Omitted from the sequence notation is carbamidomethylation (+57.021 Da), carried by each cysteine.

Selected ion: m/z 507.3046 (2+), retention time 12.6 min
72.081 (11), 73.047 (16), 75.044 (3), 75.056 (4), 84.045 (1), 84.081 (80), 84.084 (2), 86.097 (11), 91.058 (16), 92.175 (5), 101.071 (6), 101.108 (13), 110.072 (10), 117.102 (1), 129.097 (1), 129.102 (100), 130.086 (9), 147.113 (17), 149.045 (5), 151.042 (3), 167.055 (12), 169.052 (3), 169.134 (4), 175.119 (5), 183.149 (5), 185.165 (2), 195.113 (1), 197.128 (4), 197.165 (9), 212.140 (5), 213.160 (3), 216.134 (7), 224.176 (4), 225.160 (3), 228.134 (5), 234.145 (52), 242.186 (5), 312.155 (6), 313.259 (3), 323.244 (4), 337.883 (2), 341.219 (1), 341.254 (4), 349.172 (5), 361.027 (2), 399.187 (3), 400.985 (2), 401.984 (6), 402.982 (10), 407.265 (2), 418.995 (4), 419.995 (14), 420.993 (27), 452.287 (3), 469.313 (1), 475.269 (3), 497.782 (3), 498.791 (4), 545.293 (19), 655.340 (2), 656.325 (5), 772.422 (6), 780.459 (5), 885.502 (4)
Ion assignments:
147.11 y1
234.15 y2
349.17 y3
545.29 y5
772.42 y7
885.50 y8
242.19 b2
341.25 b3
469.31 b4
780.46 b7
129.10 y1-H2O
130.09 y1-NH3
216.13 y2-H2O
655.34 y6-H2O
656.33 y6-NH3
224.18 b2-H2O
225.16 b2-NH3
323.24 b3-H2O
452.29 b4-NH3
101.11 a1
313.26 a3
498.79 p-NH3++
312.16 internal PVD
341.22 internal LVQ
399.19 internal PVDS
72.08 Imm-V
84.05 Imm-Q-NH3
84.08 Imm-K-NH3
86.10 Imm-L/I
101.07 Imm-Q
Best hit: KLVQPVDSK
Estimated confidence: 99%
Modified residues: none; Calculated monoisotopic mass: 1012.5917 Da; Precursor mass error: +2.9 ppm; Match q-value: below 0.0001; Precursor neutral mass: 1012.595 Da

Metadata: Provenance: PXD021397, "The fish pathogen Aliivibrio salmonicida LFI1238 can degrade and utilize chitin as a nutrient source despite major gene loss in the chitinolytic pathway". Sample organism: Aliivibrio salmonicida LFI1238. Experimental condition: strain: LFI1238; medium: minimal medium with 1% beta-chitin as sole carbon source; time: mid-exponential phase. Protease used: trypsin. Recorded with HCD fragmentation (instrument: Q Exactive).